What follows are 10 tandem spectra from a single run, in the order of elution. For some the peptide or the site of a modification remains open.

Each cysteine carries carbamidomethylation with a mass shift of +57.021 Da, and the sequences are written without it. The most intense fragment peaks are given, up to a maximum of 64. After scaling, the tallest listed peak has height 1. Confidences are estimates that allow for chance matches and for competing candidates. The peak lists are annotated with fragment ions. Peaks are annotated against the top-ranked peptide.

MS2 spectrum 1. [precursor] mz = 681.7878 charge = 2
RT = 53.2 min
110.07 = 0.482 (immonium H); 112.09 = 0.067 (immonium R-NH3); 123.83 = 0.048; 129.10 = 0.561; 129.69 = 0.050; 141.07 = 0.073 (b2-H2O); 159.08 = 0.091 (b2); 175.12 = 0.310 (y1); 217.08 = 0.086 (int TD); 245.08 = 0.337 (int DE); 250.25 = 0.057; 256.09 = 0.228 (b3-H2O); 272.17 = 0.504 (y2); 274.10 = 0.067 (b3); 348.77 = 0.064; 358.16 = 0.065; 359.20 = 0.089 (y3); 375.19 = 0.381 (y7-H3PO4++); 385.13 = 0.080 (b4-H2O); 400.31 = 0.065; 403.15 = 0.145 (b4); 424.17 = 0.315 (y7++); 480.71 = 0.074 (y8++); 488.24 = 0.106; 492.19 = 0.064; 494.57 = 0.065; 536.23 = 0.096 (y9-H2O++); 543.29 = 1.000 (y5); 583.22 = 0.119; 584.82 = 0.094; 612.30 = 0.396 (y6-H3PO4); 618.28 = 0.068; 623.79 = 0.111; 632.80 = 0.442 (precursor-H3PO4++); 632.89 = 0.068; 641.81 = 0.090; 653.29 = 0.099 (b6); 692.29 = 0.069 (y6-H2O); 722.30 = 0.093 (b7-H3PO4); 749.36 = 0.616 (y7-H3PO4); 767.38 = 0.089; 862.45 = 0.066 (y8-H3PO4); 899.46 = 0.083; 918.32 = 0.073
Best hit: GTDELHS(+79.97)PSSPR (secure, 99%)
Molecular formula: C52H84N17O24P
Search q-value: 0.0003
From protein: Tumor protein p53-inducible nuclear protein 1 (TP53INP1, Q96A56)
Organism: Homo sapiens
Neutral mass: 1361.561 Da

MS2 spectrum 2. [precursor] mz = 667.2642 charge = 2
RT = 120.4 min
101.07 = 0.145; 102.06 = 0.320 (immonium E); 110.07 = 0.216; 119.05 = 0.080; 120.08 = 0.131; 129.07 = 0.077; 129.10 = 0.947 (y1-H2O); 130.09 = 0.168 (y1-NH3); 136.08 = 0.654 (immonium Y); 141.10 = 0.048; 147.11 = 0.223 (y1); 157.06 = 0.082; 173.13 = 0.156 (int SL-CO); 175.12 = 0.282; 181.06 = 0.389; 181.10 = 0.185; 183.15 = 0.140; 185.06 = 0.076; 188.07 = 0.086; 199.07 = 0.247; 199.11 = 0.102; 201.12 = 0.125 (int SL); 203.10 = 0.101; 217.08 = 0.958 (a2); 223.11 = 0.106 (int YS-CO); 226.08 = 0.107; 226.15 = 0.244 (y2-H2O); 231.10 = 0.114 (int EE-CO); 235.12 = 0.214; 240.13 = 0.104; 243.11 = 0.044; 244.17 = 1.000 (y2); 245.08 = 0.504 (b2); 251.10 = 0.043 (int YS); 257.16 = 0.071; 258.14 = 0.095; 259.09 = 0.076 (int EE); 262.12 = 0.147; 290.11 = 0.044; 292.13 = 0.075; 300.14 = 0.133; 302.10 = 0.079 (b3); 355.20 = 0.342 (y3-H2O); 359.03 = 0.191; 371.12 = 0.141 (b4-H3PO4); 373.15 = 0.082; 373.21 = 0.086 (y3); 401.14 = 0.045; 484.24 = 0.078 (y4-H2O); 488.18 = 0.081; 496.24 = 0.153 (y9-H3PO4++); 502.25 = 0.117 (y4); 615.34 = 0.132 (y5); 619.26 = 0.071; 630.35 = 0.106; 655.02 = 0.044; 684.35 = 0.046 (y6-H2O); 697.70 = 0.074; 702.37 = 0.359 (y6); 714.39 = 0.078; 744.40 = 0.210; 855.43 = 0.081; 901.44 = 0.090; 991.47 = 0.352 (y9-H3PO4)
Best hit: DEGS(+79.97)YSLEEPK (secure, 99%)
Molecular formula: C53H81N12O26P
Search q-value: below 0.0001
From protein: Syndecan-1 (SDC1, P18827)
Organism: Homo sapiens
Neutral mass: 1332.514 Da

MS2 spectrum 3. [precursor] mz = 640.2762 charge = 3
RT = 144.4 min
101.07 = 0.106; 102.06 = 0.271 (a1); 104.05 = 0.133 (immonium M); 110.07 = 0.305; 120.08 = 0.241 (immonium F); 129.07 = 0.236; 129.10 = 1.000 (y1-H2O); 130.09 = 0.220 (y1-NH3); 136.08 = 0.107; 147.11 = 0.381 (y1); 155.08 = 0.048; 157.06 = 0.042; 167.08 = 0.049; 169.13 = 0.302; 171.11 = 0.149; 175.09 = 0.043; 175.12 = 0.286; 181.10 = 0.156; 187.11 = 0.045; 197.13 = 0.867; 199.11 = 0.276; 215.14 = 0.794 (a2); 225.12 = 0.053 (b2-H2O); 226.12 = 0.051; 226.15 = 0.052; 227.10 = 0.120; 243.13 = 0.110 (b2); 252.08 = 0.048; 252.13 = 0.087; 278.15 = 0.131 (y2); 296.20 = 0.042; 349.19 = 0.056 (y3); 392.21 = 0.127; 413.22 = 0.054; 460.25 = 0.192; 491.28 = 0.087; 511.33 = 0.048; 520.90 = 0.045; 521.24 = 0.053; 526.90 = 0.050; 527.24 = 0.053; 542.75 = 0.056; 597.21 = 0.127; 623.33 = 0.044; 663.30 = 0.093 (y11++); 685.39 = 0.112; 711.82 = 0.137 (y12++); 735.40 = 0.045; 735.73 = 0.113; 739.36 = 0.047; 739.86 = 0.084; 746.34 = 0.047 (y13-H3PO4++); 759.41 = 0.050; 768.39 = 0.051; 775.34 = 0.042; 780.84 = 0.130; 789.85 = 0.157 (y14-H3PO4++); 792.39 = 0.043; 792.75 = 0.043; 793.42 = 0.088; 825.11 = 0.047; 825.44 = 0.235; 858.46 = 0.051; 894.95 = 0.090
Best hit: EISS(+79.97)PARPCSFEEAMK (probable, 85%); or anything else (outside chance, 15%)
Molecular formula: C77H124N21O30PS2
From protein: Nuclear factor of activated T-cells 5 (NFAT5, O94916)
Organism: Homo sapiens
Neutral mass: 1917.807 Da

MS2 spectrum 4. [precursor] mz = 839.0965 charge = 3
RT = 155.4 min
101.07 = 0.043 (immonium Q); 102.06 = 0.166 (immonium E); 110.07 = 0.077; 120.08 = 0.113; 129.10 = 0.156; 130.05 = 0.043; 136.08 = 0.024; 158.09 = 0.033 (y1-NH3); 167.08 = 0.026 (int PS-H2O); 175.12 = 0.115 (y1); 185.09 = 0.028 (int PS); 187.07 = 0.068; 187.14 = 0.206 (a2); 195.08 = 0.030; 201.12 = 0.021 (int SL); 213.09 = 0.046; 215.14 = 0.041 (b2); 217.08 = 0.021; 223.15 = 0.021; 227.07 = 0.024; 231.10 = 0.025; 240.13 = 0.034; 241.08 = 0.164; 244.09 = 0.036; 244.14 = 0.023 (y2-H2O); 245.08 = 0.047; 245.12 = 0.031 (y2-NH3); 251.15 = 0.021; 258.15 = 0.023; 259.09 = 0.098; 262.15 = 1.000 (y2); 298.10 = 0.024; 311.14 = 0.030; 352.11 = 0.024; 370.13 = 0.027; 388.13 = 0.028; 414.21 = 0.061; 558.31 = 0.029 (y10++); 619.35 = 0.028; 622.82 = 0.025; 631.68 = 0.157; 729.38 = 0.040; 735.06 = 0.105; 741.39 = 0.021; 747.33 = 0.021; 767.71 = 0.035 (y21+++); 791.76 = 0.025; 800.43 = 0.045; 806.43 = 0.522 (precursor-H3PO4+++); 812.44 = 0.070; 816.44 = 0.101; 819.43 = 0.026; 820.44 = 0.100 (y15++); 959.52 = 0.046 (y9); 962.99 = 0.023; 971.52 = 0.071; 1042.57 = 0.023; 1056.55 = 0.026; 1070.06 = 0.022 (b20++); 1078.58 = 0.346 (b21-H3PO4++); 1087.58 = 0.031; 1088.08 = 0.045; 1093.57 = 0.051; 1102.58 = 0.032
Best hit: TLPSGS(+79.97)PRPGQLERPTSLALDSR (uncertain, 60%); or TLPS(+79.97)GSPRPGQLERPTSLALDSR (outside chance, 25%)
The doubt is over which residue is modified.
From protein: Unconventional myosin-IXb (MYO9B, Q13459)
Organism: Homo sapiens
Neutral mass: 2514.268 Da

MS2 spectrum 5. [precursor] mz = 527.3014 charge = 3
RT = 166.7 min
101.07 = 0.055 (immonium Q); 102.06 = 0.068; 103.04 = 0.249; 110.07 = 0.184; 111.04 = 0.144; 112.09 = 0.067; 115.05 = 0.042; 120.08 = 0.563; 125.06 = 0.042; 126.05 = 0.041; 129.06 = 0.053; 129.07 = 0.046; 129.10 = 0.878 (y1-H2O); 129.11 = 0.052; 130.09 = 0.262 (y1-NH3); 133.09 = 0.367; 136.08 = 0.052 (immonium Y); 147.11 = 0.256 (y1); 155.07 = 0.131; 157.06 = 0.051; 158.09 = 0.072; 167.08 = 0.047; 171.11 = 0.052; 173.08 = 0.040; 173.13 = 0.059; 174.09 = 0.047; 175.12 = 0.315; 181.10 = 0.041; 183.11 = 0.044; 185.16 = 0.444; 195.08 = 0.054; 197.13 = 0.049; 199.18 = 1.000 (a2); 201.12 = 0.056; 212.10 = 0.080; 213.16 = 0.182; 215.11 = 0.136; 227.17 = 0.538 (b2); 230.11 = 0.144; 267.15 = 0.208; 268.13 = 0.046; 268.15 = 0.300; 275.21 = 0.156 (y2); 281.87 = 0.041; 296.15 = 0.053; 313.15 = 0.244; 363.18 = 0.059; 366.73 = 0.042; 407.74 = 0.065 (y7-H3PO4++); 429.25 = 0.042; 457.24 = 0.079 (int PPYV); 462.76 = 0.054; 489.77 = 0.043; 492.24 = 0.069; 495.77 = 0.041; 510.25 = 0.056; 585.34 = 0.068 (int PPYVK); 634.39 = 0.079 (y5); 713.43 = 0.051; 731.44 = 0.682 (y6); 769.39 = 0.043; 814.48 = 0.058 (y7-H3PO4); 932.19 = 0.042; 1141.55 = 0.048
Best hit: ILIVTQT(+79.97)PPYVKK (secure, 98%)
Molecular formula: C72H123N16O21P
From protein: La-related protein 1B (LARP1B, Q659C4)
Organism: Homo sapiens
Neutral mass: 1578.882 Da

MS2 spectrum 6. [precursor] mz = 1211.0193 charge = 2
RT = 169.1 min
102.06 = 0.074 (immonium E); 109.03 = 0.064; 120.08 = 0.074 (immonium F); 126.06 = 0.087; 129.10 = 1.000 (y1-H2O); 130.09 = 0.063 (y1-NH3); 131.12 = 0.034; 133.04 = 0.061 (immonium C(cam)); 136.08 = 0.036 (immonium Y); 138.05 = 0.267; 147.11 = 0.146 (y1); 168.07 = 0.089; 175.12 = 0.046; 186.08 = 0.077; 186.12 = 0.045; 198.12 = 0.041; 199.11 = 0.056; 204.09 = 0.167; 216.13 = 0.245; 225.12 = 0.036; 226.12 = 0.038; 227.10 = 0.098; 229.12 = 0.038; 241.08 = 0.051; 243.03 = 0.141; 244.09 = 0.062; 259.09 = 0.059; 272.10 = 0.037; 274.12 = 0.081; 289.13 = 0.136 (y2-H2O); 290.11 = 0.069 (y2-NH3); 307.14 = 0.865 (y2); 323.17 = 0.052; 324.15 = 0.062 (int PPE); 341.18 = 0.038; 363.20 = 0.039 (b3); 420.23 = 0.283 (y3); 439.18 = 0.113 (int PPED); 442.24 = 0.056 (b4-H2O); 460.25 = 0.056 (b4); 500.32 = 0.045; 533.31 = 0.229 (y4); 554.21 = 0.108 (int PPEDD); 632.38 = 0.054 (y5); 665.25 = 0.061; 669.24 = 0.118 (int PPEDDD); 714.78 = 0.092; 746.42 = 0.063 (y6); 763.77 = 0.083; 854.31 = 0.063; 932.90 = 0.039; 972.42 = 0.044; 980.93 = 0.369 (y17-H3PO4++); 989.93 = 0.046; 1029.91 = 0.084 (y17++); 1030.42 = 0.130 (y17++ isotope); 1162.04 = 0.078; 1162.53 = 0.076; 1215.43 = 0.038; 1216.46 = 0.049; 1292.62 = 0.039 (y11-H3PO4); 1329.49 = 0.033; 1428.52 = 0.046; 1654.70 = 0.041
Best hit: FSKPPEDDDANS(+79.97)YENVLICK (probable, 90%)
Molecular formula: C101H154N25O40PS
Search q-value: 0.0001
From protein: Linker for activation of T-cells family member 2 (LAT2, Q9GZY6)
Organism: Homo sapiens
Neutral mass: 2420.024 Da

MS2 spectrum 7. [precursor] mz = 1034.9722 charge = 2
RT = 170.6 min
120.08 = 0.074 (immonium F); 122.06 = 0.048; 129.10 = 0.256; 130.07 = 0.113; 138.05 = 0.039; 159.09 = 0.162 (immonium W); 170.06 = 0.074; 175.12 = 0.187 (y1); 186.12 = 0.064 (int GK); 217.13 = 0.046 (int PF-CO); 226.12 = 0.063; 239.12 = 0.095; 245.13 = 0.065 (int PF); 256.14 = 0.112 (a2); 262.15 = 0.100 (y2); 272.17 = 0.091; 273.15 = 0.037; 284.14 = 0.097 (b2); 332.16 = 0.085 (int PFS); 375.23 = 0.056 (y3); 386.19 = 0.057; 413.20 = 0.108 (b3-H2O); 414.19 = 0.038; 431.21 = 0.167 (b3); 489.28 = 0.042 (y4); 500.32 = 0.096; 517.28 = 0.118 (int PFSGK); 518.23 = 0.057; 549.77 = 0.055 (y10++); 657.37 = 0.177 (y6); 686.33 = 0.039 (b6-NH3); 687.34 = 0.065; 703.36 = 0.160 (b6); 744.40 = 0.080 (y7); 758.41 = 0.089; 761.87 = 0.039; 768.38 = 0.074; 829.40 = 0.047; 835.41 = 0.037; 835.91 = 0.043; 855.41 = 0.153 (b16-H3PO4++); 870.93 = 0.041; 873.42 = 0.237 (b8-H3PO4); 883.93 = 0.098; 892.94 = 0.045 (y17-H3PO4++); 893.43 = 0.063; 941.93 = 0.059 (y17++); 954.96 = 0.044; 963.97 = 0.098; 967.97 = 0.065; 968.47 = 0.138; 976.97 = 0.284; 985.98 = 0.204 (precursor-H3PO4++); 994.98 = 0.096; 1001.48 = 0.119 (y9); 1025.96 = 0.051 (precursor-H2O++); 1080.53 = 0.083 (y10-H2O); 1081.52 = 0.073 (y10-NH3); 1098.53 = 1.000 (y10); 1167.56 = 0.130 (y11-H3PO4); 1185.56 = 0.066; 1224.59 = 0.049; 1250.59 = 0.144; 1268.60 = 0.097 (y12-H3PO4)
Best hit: WPFSGKTS(+79.97)PPCSPANLSR (probable, 95%)
Molecular formula: C88H134N25O29PS
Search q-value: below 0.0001
From protein: Choline-phosphate cytidylyltransferase A (PCYT1A, P49585)
Organism: Homo sapiens
Neutral mass: 2067.930 Da

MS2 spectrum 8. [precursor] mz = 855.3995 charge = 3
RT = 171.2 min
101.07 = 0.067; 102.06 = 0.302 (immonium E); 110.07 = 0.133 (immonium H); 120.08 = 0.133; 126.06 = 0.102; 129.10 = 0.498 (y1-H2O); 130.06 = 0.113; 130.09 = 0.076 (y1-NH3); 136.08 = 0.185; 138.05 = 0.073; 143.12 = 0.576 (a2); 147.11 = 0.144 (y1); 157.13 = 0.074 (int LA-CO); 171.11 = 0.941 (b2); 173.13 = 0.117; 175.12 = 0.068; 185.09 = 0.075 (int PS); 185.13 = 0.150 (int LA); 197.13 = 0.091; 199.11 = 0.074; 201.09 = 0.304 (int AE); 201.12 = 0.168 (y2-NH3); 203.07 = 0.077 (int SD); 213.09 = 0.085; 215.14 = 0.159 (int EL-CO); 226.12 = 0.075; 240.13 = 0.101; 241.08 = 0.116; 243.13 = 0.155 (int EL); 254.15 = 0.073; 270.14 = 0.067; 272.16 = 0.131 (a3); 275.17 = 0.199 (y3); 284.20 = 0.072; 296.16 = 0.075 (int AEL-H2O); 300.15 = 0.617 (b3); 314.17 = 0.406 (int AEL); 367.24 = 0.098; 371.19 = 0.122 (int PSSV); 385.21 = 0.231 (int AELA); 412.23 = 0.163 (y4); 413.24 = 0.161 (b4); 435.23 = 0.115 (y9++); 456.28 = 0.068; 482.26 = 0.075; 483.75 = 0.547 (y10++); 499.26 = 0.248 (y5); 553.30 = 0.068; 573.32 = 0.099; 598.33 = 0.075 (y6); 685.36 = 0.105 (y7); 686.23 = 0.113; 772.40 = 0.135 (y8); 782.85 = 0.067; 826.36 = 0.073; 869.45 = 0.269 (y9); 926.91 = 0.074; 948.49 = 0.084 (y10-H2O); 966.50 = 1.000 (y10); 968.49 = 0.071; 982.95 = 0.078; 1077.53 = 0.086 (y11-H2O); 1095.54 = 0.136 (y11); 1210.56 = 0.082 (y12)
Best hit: VAELALS(+79.97)LSSTSDDEPPSSVSHGAK (outside chance, 20%); or VAELALSLSSTS(+79.97)DDEPPSSVSHGAK (outside chance, 20%); or VAELALSLS(+79.97)STSDDEPPSSVSHGAK (outside chance, 20%); or VAELALSLSS(+79.97)TSDDEPPSSVSHGAK (outside chance, 20%); or anything else (outside chance, 20%)
The doubt is over which residue is modified.
From protein: Cap-specific mRNA (nucleoside-2'-O-)-methyltransferase 1 (CMTR1, Q8N1G2)
Organism: Homo sapiens
Neutral mass: 2563.177 Da

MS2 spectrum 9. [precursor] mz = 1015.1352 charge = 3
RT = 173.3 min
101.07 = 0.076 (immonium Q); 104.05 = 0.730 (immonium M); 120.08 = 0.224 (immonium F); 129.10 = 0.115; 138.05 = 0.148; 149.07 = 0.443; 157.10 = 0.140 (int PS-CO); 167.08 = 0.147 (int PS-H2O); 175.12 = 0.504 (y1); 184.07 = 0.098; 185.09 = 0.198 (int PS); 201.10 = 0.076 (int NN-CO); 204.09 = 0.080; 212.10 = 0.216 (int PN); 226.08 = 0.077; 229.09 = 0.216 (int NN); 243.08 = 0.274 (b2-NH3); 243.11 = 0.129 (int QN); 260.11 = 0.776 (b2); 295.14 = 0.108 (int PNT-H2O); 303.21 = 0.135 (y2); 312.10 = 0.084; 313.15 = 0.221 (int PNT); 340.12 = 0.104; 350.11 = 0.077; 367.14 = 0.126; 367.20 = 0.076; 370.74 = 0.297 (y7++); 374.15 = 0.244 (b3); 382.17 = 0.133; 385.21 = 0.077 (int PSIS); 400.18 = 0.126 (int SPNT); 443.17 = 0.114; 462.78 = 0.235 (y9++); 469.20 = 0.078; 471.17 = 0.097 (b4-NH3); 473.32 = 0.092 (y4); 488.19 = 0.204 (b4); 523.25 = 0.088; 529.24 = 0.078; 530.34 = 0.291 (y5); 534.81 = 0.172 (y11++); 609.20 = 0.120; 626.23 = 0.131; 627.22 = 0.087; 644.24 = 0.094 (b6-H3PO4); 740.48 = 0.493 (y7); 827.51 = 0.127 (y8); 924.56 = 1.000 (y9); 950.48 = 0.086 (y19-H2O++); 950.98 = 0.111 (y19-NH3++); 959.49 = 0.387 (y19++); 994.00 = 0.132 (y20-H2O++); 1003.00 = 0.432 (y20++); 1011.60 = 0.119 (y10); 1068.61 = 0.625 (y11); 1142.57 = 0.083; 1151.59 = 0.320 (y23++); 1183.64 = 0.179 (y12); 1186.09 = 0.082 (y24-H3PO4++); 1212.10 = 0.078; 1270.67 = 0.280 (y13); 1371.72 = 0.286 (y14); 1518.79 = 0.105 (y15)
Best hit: MQNNSS(+79.97)PSISPNTSFTSDGSPSPLGGIKR (probable, 90%); or MQNNSSPSIS(+79.97)PNTSFTSDGSPSPLGGIKR (outside chance, 5%)
The doubt is over which residue is modified.
Molecular formula: C123H200N37O49PS
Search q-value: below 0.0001
From protein: 5'-3' exoribonuclease 2 (XRN2, Q9H0D6)
Organism: Homo sapiens
Neutral mass: 3042.384 Da

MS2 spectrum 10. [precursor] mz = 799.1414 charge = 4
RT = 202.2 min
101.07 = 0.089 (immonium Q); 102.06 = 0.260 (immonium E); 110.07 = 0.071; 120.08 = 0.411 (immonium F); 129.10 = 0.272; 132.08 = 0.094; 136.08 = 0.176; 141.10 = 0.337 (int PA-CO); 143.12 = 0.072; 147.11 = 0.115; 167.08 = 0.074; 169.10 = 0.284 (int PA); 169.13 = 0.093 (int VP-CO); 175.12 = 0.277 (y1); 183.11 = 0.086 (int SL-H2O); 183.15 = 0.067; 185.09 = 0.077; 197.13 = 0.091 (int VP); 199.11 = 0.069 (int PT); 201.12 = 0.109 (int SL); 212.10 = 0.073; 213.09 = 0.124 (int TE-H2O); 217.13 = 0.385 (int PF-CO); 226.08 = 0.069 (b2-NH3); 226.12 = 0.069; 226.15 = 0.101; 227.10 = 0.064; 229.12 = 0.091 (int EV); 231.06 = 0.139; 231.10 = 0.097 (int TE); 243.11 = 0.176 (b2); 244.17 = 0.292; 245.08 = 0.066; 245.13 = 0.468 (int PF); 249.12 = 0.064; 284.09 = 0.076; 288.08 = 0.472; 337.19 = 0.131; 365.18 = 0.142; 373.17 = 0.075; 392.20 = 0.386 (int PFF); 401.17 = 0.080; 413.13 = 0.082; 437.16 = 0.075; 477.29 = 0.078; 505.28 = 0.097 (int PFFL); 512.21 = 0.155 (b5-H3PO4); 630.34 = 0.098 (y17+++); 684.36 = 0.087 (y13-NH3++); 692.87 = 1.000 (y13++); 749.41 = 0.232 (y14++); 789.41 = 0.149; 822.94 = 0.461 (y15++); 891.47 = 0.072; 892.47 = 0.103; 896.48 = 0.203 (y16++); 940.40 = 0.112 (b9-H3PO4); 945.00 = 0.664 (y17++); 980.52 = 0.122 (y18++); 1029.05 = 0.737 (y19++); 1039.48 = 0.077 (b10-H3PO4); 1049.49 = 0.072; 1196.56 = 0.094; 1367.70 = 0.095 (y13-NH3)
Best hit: NQGET(+79.97)PTTEVPAPFFLPASLSANNTPTRR (favoured, 80%); or anything else (outside chance, 20%)
Neutral mass: 3192.536 Da

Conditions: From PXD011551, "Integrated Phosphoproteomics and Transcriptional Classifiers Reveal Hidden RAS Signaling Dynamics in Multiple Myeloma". The biological material was derived from Homo sapiens. Recorded for this sample: health: multiple myeloma; strain: AMO-1; extract: phosphopeptide enrichment (Fe3+-IMAC). The digestion used trypsin. Fragmentation: HCD; instrument: Q Exactive Plus.